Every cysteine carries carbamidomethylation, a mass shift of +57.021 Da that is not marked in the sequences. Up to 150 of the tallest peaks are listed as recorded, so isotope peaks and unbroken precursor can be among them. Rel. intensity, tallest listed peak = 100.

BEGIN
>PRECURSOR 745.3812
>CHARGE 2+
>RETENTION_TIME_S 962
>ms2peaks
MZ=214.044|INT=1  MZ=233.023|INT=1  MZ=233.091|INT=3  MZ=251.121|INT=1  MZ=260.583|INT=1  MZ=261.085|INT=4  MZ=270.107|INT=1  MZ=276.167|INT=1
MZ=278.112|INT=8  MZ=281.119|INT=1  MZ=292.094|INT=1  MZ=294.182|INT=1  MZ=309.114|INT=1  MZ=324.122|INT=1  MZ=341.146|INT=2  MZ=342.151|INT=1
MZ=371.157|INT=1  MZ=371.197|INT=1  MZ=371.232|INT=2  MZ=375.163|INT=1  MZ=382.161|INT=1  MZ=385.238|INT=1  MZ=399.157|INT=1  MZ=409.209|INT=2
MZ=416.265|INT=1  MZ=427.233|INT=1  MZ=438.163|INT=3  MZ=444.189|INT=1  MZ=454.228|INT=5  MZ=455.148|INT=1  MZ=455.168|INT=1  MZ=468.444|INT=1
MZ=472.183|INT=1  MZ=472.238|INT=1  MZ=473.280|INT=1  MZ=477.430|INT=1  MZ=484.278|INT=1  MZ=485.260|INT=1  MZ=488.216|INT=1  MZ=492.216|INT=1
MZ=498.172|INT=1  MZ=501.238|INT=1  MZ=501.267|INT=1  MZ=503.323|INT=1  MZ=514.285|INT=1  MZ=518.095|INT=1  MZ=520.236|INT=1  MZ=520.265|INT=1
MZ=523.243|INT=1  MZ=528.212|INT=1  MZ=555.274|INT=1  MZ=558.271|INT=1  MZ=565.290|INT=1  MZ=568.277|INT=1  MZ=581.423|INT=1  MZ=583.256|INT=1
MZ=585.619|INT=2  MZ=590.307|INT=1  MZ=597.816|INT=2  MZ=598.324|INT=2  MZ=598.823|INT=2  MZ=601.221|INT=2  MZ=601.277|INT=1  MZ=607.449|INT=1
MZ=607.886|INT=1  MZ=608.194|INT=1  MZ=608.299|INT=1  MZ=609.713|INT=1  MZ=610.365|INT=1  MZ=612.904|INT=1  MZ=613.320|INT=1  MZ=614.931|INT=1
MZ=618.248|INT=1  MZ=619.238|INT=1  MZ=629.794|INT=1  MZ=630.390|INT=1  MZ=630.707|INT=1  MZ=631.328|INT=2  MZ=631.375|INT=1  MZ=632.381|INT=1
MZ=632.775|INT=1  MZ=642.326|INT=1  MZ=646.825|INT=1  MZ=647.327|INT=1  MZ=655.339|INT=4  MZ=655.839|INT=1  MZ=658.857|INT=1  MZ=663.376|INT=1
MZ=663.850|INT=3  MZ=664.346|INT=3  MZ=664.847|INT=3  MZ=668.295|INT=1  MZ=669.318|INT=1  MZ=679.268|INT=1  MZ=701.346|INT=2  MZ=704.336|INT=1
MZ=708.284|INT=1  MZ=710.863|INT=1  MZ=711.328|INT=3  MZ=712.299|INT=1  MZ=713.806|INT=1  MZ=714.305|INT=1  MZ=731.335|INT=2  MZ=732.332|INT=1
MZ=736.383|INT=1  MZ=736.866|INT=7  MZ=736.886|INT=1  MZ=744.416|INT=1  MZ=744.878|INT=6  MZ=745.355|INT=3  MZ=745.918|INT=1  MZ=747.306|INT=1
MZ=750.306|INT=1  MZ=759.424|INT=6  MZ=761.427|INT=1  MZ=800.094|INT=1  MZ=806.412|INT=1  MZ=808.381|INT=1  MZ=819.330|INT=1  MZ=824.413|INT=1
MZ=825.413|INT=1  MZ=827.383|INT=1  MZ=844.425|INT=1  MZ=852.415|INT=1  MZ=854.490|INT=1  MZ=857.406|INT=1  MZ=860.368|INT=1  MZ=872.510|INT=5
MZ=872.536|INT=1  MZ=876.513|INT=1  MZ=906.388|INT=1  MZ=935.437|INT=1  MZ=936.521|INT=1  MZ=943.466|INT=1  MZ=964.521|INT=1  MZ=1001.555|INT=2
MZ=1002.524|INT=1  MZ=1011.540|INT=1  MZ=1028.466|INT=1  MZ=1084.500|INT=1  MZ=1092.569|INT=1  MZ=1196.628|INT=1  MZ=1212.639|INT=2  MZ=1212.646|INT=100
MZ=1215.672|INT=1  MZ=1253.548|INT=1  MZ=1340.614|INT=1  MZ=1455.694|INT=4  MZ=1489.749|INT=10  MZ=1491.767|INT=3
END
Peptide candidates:
#1 YNPNEIEQIEIK (0.90)
PTMs: none; Calculated monoisotopic mass: 1488.7460 Da; Matched intensity: 59%; Bond coverage: 7 of 11; Protein's organism: Saccharomyces cerevisiae
Peak assignments: 261.085 b2-NH3; 278.112 b2; 341.146 internal PNE; 371.232 y3-H2O; 375.163 b3; 454.228 internal PNEI; 472.183 b4-NH3; 484.278 internal IEQI; 597.816 y10-H2O++; 601.221 b5-NH3; 618.248 b5; 630.390 y5; 655.339 y11-NH3++; 655.839 y11-NH3++ isotope; 663.850 y11++; 664.346 y11++ isotope; 664.847 y11++ 2nd isotope; 711.328 internal PNEIEQ; 731.335 b6; 732.332 b6 isotope; 736.383 precursor-H2O++; 736.866 precursor-NH3++; 736.886 precursor-H2O++ isotope; 759.424 y6; 854.490 y7-H2O; 860.368 b7; 872.510 y7; 1001.555 y8; 1084.500 b9-NH3; 1212.646 y10; 1489.749 precursor

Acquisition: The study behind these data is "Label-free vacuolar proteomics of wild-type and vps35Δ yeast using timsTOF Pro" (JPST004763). Derived from Saccharomyces cerevisiae. Sample conditions: strain: BY4741; material: isolated vacuoles; genotype: vps35 deletion; time: stationary phase. Digestion: trypsin. What were the spectra measured on? timsTOF Pro.